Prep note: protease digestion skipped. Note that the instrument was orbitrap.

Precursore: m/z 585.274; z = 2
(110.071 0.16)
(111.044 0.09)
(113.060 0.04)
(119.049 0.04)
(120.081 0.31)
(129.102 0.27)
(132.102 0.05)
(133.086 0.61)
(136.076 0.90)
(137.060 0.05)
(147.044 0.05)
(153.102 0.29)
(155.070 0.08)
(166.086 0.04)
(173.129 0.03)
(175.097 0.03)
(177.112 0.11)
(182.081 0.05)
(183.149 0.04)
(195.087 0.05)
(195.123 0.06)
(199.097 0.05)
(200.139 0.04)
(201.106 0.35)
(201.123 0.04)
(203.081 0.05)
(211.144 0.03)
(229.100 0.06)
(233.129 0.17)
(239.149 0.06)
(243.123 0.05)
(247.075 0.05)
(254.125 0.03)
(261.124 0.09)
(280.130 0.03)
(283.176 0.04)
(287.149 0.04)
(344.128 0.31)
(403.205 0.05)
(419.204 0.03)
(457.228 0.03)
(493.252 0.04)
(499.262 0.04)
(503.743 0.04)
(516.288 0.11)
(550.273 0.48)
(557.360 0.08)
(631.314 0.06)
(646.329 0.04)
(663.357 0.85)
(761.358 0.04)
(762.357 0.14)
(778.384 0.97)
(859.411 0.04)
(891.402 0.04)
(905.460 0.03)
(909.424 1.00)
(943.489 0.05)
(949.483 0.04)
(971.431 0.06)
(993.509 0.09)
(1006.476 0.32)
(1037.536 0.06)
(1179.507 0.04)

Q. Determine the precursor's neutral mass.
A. 1168.533 Da; that is (m/z − 1.00728) times 2.

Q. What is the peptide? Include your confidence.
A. YPMDLGGRNF 99%

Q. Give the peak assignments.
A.
imm F 120.081
imm Y 136.076
y1 166.086
int. PM-CO 201.106
int. PM 229.100
a2 233.129
int. MD 247.075
b2 261.124
y2 280.130
int. PMD 344.128
y3-NH3 419.204
y4 493.252
y9(2+) 503.743
y5 550.273
y6-NH3 646.329
y6 663.357
y7-NH3 761.358
y7 778.384
y8 909.424
y9 1006.476

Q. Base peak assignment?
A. Ion: y8. m/z: 909.424. Corresponds to the last 8 residues (MDLGGRNF), charge 1+.

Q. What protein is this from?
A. Derlin-1 (DERL1, Q9BUN8), residues 190 to 199.

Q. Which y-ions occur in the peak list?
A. y1, y2, y4, y5, y6, y7, y8 and y9.